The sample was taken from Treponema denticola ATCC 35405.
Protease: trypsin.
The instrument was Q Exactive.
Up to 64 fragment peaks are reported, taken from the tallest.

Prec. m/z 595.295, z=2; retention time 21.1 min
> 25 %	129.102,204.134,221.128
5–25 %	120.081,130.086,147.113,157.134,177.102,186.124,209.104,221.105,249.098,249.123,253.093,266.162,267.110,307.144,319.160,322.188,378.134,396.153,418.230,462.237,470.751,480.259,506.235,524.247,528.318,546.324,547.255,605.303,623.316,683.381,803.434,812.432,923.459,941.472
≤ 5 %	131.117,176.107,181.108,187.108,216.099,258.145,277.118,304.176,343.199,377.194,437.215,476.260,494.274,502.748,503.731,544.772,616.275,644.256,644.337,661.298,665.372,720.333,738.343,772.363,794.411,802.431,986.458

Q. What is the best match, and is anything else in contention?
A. TFEEHKVN[Deamidated]GK
Certainty: high
Alternative assignments: none in contention

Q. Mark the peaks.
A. a2 = 221.128, y1-H2O = 129.102, y2 = 204.134, b2 = 249.123, immonium F = 120.081, y1 = 147.113, y1-NH3 = 130.086, int. HK = 266.162, y5 = 546.324, y3 = 319.160, y6 = 683.381, y4 = 418.230, y8 = 941.472, int. EEH = 396.153, int. EEHK = 524.247, y8-H2O = 923.459, int. EH = 267.110, y2-H2O = 186.124, int. HKVN[Deamidated] = 480.259, int. EH-H2O = 249.098, y7 = 812.432, y8-H2O++ = 462.237, int. FE = 277.118, int. EHKV = 494.274, b8 = 986.458, int. KVN[Deamidated] = 343.199, y9++ = 544.772, b6 = 772.363, y2-NH3 = 187.108, y7-H2O = 794.411

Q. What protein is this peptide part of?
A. methylaspartate ammonia-lyase (TDE_2235, Q73KI3), residues 115 to 124.

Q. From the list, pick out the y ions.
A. y1, y2, y3, y4, y5, y6, y7, y8 and y9.

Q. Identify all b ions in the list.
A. b2, b6 and b8.